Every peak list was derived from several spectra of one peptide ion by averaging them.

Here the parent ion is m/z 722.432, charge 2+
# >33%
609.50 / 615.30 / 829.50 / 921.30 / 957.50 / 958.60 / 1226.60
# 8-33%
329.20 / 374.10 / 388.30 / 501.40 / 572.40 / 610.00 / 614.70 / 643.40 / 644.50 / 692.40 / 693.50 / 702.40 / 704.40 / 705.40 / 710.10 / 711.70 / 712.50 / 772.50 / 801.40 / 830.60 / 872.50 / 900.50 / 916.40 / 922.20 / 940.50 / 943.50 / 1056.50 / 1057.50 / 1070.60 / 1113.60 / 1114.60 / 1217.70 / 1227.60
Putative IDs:
1. ILFLGAGEAALGIAK | high
Mods: none | Share of listed intensity explained: 74% | Order not shown by the fragments: A14-K15
Assignments: {"y4": 388.30, "y5": 501.40, "y6": 572.40, "y7": 643.40, "y8": 772.50, "y9": 829.50, "y10": 900.50, "y11": 957.50, "y12": 1070.60, "y13": 1217.70, "y13(2+)": 609.50, "b3": 374.10, "b6": 615.30, "b8": 801.40, "b9": 872.50, "b10": 943.50, "b11": 1056.50, "b12": 1113.60, "b13": 1226.60, "y11-NH3": 940.50, "y7 iso1": 644.50, "y9 iso1": 830.60, "y11 iso1": 958.60, "b11 iso1": 1057.50, "b12 iso1": 1114.60, "b13 iso1": 1227.60}

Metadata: The sample comes from Rattus norvegicus. The technique used to fragment the peptides was CID. Fragment masses are of low resolution, good to about 0.5 m/z.